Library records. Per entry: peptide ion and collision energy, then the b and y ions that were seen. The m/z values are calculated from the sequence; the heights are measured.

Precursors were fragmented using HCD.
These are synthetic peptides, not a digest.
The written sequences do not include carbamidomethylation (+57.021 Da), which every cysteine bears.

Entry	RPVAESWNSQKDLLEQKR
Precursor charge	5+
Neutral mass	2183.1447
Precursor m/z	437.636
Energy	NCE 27
ProductMz	intensity	annotation
175.119	14	y1
212.637	2	b4²⁺
216.140	3	y3²⁺
254.161	71	b2
277.158	4	b5²⁺
280.661	1	y4²⁺
303.214	4	y2
320.674	1	b6²⁺
337.203	8	y5²⁺
353.230	100	b3
393.745	18	y6²⁺
415.570	8	y10³⁺
424.267	71	b4
431.272	11	y3
451.259	5	y7²⁺
453.584	21	y11³⁺
504.592	2	b13³⁺
515.306	8	y8²⁺
515.611	23	y12³⁺
544.622	58	y13³⁺
553.309	18	b5
560.315	29	y4
579.336	4	y9²⁺
587.636	11	y14³⁺
611.315	6	y15³⁺
622.852	22	y10²⁺
640.341	4	b6
673.399	12	y5
679.873	43	y11²⁺
772.913	8	y12²⁺
786.483	4	y6
816.429	7	y13²⁺
901.510	5	y7
1029.605	2	y8
$$$$

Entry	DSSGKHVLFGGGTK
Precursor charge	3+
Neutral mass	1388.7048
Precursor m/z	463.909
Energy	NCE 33
ProductMz	intensity	annotation
147.113	15	y1
203.066	19	b2
248.160	10	y2
283.650	5	y6²⁺
305.182	9	y3
306.640	10	b6²⁺
340.192	1	y7²⁺
356.175	9	b7²⁺
362.203	14	y4
412.717	2	b8²⁺
419.225	62	y5
458.256	24	y9²⁺
475.215	4	b5
486.251	1	b9²⁺
522.303	3	y10²⁺
543.272	1	b11²⁺
550.814	11	y11²⁺
566.293	100	y6
571.783	1	b12²⁺
612.274	21	b6
637.846	10	y13²⁺
679.377	58	y7
711.342	21	b7
778.446	23	y8
824.426	4	b8
915.505	14	y9
971.495	1	b9
$$$$

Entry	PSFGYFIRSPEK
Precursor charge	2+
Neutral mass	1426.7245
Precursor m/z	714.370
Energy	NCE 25
ProductMz	intensity	annotation
147.113	26	y1
185.092	37	b2
332.160	16	b3
373.208	28	y3
389.182	19	b4
460.240	21	y4
548.793	10	y9²⁺
552.245	26	b5
616.341	47	y5
622.327	100	y10²⁺
641.317	40	b11²⁺
665.843	68	y11²⁺
729.425	45	y6
812.398	16	b7
876.494	83	y7
968.499	28	b8
1039.557	29	y8
1055.531	21	b9
1096.579	62	y9
1243.647	54	y10
1281.626	32	b11
1330.679	25	y11
$$$$

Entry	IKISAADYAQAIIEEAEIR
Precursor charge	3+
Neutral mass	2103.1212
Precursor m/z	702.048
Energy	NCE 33
ProductMz	intensity	annotation
175.119	24	y1
242.186	12	b2
288.203	18	y2
355.270	8	b3
417.246	16	y3
488.283	24	y4
531.285	6	b10²⁺
617.325	39	y5
699.404	11	b7
746.368	76	y6
859.452	100	y7
862.467	16	b8
933.504	15	b9
972.536	30	y8
1043.573	24	y9
1061.563	8	b10
1132.600	20	b11
1245.684	12	b12
$$$$

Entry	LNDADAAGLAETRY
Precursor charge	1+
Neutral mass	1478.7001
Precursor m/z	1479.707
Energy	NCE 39
ProductMz	intensity	annotation
228.134	19	b2
338.182	10	y2
343.161	33	b3
414.198	7	b4
439.230	65	y3
529.225	13	b5
568.273	5	y4
600.262	4	b6
639.310	11	y5
728.321	7	b8
752.394	6	y6
809.415	7	y7
880.452	7	y8
951.489	100	y9
1066.516	3	y10
1137.553	30	y11
1252.580	4	y12
1298.634	4	b13
$$$$